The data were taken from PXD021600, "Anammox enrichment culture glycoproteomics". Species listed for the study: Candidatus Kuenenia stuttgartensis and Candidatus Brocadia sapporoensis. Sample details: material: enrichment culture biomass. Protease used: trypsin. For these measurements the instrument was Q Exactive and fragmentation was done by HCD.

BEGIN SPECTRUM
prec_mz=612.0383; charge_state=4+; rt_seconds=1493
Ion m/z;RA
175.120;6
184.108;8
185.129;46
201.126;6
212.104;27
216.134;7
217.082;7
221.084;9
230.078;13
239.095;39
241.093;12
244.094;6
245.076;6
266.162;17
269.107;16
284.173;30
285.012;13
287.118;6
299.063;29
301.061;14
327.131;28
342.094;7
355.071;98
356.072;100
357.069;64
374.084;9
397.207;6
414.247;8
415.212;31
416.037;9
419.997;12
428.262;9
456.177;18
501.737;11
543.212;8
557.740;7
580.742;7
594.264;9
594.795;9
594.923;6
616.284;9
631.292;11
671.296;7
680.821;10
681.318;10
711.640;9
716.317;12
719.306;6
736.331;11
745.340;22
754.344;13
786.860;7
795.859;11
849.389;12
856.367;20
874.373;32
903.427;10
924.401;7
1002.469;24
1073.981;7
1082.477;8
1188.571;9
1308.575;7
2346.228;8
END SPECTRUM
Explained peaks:
185.129 → b_2
874.373 → y_7
415.212 → y_3
284.173 → y_2
327.131 → int. PND
1002.469 → y_8
745.340 → y_6
856.367 → y_7-H2O
456.177 → int. PNDE
266.162 → y_2-H2O
754.344 → y_20 3+
501.737 → y_8 2+
795.859 → y_14 2+
736.331 → y_13-H2O 2+
631.292 → y_5
681.318 → y_12 2+ 13C
680.821 → y_12 2+
903.427 → y_16 2+
594.795 → y_10 2+
1188.571 → y_10
1082.477 → y_19 2+
1073.981 → y_19-NH3 2+
786.860 → y_14-H2O 2+
397.207 → y_3-H2O
Likeliest peptide: IAPNDESKTEGDSVKENTDMHK
Confidence in the match: 99%
Modified residues: none
Chemical formula: C99H161N29O41S
Theoretical neutral mass: 2444.1125 Da
Precursor error: +4.7 ppm
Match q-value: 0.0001
From protein: Putative VacJ lipoprotein (vacJ, Q1Q2A2)
Position in protein: 37-58
Species: Kuenenia stuttgartiensis
Precursor neutral mass: 2444.124 Da
Order not shown by the fragments: I1-A2, N4-E6, S7-K8, T9-E10, G11-D12, S13-V14, T18-D19, H21-K22